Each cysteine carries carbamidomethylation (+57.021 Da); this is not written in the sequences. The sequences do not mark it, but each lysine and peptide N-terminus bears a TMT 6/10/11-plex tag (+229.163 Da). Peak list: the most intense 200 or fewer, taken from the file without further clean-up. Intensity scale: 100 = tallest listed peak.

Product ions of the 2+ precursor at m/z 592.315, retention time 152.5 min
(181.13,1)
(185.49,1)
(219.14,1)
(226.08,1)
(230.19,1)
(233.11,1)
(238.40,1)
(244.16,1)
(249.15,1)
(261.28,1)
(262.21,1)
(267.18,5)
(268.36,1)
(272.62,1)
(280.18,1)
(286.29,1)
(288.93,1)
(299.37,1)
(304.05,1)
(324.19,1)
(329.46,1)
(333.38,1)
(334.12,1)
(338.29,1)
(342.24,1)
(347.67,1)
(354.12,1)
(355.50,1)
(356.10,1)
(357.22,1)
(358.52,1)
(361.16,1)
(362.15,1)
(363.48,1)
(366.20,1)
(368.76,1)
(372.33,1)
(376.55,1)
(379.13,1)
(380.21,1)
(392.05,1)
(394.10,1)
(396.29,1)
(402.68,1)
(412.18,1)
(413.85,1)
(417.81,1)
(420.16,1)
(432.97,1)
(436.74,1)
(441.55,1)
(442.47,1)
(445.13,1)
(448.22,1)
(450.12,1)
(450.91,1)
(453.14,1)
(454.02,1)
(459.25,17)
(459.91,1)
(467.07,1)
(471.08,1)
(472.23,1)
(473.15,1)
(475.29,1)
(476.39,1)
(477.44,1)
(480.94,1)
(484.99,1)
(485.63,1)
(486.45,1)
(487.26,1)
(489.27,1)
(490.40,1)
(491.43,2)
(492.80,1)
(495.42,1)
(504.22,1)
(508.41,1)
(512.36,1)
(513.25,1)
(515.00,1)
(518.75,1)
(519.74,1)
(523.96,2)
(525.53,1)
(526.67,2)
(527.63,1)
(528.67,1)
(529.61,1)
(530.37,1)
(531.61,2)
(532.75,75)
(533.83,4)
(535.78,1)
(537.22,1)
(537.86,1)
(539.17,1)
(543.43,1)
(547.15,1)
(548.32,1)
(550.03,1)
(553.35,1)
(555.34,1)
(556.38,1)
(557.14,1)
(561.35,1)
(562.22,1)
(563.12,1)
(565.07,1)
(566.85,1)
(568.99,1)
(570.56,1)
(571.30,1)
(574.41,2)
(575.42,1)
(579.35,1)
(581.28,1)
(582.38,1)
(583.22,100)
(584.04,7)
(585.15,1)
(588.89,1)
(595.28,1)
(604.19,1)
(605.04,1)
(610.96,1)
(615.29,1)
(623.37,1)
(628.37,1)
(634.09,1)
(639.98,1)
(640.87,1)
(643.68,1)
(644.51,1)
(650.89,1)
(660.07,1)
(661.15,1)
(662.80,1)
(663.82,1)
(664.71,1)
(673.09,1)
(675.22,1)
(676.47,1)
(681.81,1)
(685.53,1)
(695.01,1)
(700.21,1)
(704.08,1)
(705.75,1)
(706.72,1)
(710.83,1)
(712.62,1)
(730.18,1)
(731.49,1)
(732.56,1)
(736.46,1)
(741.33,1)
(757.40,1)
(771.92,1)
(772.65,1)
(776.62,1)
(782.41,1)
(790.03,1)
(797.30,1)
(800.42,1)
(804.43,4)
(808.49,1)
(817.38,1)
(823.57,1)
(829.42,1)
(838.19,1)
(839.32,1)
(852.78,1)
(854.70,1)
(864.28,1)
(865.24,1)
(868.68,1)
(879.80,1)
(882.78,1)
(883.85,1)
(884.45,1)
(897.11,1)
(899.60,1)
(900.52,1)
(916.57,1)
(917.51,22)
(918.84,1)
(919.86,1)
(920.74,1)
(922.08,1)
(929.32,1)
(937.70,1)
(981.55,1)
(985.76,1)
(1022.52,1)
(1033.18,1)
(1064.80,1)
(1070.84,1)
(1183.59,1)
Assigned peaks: y2 267.18, b5 804.43, b6 917.51, b6++ 459.25, parent-H2O++ 583.22
Hits:
  MSLDQLFT: 99%
Modified residues: only the fixed ones; Formula: C50[13C]4H87N10[15N]O16S; From protein: threonine--tRNA ligase (PAPYR_30, A0ABQ8UUP6); Organism: Paratrimastix pyriformis

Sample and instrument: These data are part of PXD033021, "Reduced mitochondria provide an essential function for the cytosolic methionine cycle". The biological material was derived from Paratrimastix pyriformis. Sample conditions: material: cells; tmt channels: differential centrifugation subcellular fractions (LOPIT). Digestion was done with trypsin. For these measurements the instrument was Orbitrap Fusion and fragmentation was done by CID. Fragment m/z values are accurate only to about 0.5.